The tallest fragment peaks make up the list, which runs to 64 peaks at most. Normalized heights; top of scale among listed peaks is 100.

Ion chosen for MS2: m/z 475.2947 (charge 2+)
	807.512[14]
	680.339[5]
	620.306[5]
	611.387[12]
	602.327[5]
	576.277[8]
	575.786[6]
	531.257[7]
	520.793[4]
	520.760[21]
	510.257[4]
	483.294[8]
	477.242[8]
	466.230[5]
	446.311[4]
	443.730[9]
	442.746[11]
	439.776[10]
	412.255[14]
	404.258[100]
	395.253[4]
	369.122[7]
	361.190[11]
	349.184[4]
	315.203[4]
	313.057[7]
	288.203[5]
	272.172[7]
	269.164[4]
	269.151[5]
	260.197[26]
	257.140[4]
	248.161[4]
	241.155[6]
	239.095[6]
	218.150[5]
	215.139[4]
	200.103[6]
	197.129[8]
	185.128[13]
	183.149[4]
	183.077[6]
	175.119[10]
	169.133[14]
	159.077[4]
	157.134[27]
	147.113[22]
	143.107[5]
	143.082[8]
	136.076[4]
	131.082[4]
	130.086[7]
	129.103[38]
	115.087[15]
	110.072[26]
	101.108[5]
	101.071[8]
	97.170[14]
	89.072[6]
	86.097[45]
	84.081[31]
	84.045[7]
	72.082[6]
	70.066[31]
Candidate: AAPVKAPPAK, probability 99%
Monoisotopic mass: 948.5757 Da | Precursor error: -0.8 ppm | Intensity explained: 44% | Protein match: Nopp140, isoform E (Nopp140, M9PFZ1) | Location: 147-156 | Protein's organism: Drosophila melanogaster | Precursor neutral mass: 948.575 Da
Ion assignments:
	807.512[14] "y8"
	680.339[5] "?"
	620.306[5] "?"
	611.387[12] "y6"
	602.327[5] "?"
	576.277[8] "?"
	575.786[6] "?"
	531.257[7] "?"
	520.793[4] "?"
	520.760[21] "?"
	510.257[4] "?"
	483.294[8] "y5"
	477.242[8] "?"
	466.230[5] "?"
	446.311[4] "?"
	443.730[9] "?"
	442.746[11] "?"
	439.776[10] "y9(2+)"
	412.255[14] "y4"
	404.258[100] "y8(2+)"
	395.253[4] "?"
	369.122[7] "?"
	361.190[11] "?"
	349.184[4] "?"
	315.203[4] "y3"
	313.057[7] "?"
	288.203[5] "?"
	272.172[7] "?"
	269.164[4] "?"
	269.151[5] "?"
	260.197[26] "?"
	257.140[4] "?"
	248.161[4] "?"
	241.155[6] "?"
	239.095[6] "?"
	218.150[5] "y2"
	215.139[4] "?"
	200.103[6] "?"
	197.129[8] "?"
	185.128[13] "?"
	183.149[4] "?"
	183.077[6] "?"
	175.119[10] "?"
	169.133[14] "?"
	159.077[4] "?"
	157.134[27] "?"
	147.113[22] "y1"
	143.107[5] "?"
	143.082[8] "b2"
	136.076[4] "?"
	131.082[4] "?"
	130.086[7] "y1-17"
	129.103[38] "y1-18"
	115.087[15] "a2"
	110.072[26] "?"
	101.108[5] "K immonium"
	101.071[8] "?"
	97.170[14] "?"
	89.072[6] "?"
	86.097[45] "?"
	84.081[31] "K-17 immonium"
	84.045[7] "?"
	72.082[6] "V immonium"
	70.066[31] "P immonium"

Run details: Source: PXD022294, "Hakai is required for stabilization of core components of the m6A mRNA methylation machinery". Sample species: Drosophila melanogaster. Sample conditions: strain: S2R+; material: cells; genotype: control knockdown (lacZ dsRNA). The sample was digested using trypsin. The fragmentation method was HCD, and the measurements were made on Q Exactive Plus.